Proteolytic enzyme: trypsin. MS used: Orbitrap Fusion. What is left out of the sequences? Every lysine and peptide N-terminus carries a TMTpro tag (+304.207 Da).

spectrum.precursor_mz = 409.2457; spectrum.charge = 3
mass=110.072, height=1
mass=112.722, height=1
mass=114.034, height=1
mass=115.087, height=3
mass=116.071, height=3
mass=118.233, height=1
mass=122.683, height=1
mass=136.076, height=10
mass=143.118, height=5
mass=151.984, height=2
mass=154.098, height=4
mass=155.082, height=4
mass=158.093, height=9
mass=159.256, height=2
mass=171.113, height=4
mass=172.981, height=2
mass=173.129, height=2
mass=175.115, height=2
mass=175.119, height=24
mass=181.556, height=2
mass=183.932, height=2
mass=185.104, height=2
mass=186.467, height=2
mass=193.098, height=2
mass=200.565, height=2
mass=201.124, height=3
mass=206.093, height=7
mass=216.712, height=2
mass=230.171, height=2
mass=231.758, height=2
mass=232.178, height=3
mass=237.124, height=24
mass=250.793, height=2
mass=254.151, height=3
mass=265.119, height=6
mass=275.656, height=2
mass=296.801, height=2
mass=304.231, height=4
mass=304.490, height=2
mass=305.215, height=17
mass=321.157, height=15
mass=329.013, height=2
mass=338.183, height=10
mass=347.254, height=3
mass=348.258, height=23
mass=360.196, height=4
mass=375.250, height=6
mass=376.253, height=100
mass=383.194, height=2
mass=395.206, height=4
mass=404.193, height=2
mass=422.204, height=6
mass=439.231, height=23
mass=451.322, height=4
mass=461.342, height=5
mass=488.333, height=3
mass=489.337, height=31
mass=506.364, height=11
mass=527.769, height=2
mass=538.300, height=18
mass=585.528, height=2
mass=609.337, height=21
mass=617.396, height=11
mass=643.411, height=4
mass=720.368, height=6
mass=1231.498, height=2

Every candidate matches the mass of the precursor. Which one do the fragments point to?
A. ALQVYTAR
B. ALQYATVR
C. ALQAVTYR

The answer is C.

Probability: 0.99
Labelled peaks:
Imm-Y	136.076
int. AV-CO	143.118
y1-NH3+	158.093
int. AV	171.113
int. VT-CO	173.129
y1+	175.119
int. VT	201.124
int. TY-CO	237.124
int. TY	265.119
tag ion	305.215
y2-NH3+	321.157
y2+	338.183
a1+	348.258
y6-H2O++	360.196
b1+	376.253
y3-NH3+	422.204
y3+	439.231
a2+	461.342
b2+	489.337
y4+	538.300
y5+	609.337
b3+	617.396
y6-NH3+	720.368